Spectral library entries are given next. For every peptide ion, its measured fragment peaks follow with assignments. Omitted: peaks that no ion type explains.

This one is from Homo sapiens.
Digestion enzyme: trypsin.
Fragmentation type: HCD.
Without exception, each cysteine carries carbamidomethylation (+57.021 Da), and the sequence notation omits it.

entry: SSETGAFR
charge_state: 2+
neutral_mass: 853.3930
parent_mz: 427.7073
moz: [120.08, 129.07, 147.08, 157.06, 158.09, 175.07, 175.12, 189.09, 199.07, 213.09, 217.08, 225.63, 230.11, 231.10, 276.15, 286.11, 304.12, 305.16, 318.13, 322.19, 375.18, 387.15, 393.23, 405.17, 418.70, 433.22, 450.25, 533.28, 551.30, 662.33, 680.34, 749.36, 767.37]
I: [475, 1719, 3928, 1757, 188, 3274, 1406, 551, 779, 637, 732, 162, 230, 328, 177, 1874, 344, 663, 233, 1947, 1179, 199, 1036, 238, 562, 291, 6572, 306, 10000, 2189, 6924, 503, 845]
ion: ["imm(F)", "internal-GA", "a2", "b2-H2O", "y1-NH3", "b2", "y1", "internal-SE-CO", "internal-SE-H2O", "internal-ET-H2O", "internal-SE", "y4^2", "internal-TGA", "internal-ET", "y5^2", "b3-H2O", "b3", "y2-NH3", "internal-SET", "y2", "y7-H2O^2", "b4-H2O", "y3", "b4", "parent-H2O^2", "y4-NH3", "y4", "y5-H2O", "y5", "y6-H2O", "y6", "y7-H2O", "y7"]
Match probability: 0.99